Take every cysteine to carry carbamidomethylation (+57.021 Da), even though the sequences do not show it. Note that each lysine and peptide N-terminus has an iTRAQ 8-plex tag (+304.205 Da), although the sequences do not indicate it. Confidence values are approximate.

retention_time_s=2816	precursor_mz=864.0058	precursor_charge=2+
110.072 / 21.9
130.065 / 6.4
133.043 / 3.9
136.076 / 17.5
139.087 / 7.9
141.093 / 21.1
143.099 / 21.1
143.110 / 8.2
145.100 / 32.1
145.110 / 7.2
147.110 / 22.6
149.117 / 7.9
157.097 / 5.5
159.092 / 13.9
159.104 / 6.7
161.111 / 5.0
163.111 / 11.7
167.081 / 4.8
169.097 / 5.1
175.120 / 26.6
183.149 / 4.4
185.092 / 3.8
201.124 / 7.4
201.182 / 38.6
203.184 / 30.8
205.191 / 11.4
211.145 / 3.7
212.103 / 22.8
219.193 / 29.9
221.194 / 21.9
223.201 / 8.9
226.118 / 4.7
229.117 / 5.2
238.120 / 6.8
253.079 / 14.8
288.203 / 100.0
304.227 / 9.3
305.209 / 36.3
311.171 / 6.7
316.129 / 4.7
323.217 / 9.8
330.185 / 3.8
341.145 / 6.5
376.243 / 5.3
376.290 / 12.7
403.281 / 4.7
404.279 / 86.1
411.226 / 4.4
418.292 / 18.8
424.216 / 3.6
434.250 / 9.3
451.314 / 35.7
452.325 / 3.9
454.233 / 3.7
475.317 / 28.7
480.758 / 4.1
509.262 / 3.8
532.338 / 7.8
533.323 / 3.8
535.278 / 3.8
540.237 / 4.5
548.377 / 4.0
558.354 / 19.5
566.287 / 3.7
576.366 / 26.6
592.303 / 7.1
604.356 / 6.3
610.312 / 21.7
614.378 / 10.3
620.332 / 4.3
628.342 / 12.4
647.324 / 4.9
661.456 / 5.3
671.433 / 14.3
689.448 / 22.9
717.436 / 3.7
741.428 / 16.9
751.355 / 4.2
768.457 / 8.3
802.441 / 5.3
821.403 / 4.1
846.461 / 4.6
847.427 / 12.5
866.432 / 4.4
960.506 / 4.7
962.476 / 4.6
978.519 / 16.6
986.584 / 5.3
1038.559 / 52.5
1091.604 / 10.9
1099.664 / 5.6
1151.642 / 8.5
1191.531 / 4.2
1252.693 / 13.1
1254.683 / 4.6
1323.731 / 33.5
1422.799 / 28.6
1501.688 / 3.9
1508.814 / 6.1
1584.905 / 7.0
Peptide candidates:
  VATLPAELPQDLR: 99%
PTMs: only the fixed ones | Molecular formula: C70[13C]7H131N20[15N]O23 | Error: +2.2 ppm | Intensity explained: 38% | Cleavages seen: 8 of 12 | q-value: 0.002 | Protein: Putative proline-rich extensin-like protein EPR1 (C7M84_020490, A0A3R7LX94) | Taxon: Penaeus vannamei | Measured neutral mass: 1725.997 Da | Order not shown by the fragments: P5-E7, P9-D11
Fragment annotation: 175.120 y1 | 288.203 y2 | 341.145 int PQD | 376.290 a1 | 404.279 b1 | 411.226 int LPAE | 454.233 int LPQD | 475.317 b2 | 548.377 a3 | 558.354 b3-H2O | 576.366 b3 | 628.342 y5 | 661.456 a4 | 671.433 b4-H2O | 689.448 b4 | 741.428 y6 | 986.584 b7 | 1038.559 y9 | 1099.664 b8 | 1151.642 y10 | 1252.693 y11 | 1323.731 y12

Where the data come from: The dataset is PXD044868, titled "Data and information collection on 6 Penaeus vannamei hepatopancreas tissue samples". This sample is of Penaeus vannamei origin. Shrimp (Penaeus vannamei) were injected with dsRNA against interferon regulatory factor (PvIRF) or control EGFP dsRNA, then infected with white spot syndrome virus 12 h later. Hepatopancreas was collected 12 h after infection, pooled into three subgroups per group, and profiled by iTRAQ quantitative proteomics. Peptides were produced with trypsin as the protease. The instrument used was Q Exactive HF.